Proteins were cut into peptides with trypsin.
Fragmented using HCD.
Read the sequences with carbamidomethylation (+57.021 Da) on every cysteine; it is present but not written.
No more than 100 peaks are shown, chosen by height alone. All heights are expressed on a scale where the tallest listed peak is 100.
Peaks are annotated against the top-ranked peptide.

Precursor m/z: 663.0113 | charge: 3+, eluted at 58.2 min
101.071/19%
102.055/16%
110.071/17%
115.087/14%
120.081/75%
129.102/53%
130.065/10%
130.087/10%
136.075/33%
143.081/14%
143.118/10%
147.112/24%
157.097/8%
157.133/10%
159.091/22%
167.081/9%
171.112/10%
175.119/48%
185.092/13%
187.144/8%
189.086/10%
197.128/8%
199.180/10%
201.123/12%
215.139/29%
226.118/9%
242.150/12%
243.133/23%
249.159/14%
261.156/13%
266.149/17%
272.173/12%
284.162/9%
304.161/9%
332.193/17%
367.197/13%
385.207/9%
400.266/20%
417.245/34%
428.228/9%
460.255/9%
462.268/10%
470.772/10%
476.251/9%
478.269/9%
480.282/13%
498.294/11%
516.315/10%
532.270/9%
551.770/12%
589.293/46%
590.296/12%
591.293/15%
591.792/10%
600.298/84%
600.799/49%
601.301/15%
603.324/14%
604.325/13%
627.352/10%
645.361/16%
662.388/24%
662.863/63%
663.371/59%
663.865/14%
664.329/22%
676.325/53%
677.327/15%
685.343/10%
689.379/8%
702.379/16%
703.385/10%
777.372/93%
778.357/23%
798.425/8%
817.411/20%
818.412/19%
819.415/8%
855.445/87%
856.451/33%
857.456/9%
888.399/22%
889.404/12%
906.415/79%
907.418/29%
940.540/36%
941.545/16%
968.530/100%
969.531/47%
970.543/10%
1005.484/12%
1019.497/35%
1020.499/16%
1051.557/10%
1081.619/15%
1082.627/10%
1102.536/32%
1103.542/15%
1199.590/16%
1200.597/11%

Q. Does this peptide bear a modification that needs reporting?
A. Negative.

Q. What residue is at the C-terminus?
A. Arginine, written R.

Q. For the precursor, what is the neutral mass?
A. It is 1986.012 Da, since (m/z − 1.00728) × 3 gives that value.

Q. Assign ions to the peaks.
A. 175.119: y1 +R, 304.161: y2 +E, 417.245: y3 +I, 532.270: y4 +D, 589.293: y5 +G, 676.325: y6 +S, 777.372: y7 +T, 906.415: y8 +E, 1019.497: y9 +I, 685.343: b5, 798.425: b6 +L, 855.445: b7 +G, 428.228: b7(2+), 968.530: b8 +I, 1081.619: b9 +I, 888.399: y8-H2O, 476.251: b8-NH3(2+), 272.173: a2, 940.540: a8, 102.055: imm E, 159.091: imm W, 590.296: y5+i, 677.327: y6+i, 856.451: b7+i, 857.456: b7+2i, 889.404: y8-H2O+i, 907.418: y8+i, 941.545: a8+i, 969.531: b8+i, 1020.499: y9+i, 1082.627: b9+i

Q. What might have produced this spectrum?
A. WLRDNLGIIETSGDIER, 99%

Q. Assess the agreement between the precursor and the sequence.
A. Using the theoretical m/z of 663.0130, one obtains an error of -2.5 ppm.

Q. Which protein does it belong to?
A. Glycerol kinase 2 (GK2, Q14410), residues 331 to 347.